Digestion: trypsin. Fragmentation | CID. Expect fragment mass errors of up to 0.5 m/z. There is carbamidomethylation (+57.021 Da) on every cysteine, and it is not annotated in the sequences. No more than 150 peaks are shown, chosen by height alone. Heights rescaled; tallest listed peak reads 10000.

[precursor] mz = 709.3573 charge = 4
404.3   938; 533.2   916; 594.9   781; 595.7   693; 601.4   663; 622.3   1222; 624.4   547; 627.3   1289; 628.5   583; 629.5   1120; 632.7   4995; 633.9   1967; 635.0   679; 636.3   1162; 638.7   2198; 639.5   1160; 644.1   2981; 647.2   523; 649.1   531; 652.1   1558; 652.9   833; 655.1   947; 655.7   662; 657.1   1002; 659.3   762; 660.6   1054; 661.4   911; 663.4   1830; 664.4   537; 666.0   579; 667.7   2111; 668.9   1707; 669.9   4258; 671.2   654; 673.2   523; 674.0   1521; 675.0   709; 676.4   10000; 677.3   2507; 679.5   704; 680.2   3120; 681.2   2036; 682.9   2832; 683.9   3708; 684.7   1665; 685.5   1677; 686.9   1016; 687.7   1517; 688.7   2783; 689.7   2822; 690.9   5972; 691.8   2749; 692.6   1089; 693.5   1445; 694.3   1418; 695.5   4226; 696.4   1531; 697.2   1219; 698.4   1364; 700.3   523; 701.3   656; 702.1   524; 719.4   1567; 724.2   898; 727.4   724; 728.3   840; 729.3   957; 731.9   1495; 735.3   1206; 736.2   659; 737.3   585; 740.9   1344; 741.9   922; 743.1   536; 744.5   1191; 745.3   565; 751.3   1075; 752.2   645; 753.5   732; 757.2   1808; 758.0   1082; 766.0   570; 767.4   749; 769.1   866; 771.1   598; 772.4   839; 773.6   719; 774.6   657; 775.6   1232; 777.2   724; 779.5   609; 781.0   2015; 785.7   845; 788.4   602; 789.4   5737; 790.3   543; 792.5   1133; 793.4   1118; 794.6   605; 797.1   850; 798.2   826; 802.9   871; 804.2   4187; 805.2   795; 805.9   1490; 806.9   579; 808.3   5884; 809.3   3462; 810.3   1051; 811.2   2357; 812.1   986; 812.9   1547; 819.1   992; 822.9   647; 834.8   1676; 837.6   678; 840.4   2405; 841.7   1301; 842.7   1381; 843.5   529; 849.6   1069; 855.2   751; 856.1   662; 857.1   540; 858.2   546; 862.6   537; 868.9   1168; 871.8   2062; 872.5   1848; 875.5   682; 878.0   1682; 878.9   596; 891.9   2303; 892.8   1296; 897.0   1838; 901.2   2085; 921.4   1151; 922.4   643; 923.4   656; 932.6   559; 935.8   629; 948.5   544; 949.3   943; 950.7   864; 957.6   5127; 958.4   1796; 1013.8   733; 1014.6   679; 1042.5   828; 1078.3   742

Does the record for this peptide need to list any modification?
No, there is none to report.

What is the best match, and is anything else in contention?
1. AEDENEKERELQLESLLGAFESLGK - 99%

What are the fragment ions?
533.2 (y5) | 676.4 (b17 3+) | 680.2 (y6) | 695.5 (b18 3+) | 751.3 (y7) | 752.2 (y7 13C) | 802.9 (y15 2+) | 808.3 (y8) | 809.3 (y8 13C) | 921.4 (y9) | 922.4 (y9 13C) | 957.6 (b16 2+) | 1042.5 (b18 2+)

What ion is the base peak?
m/z 676.4, ion b17 3+, the first 17 residues (AEDENEKERELQLESLL), charge 3+.

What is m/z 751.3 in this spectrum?
m/z 751.3 represents y7, namely the last 7 residues (AFESLGK), charge 1+.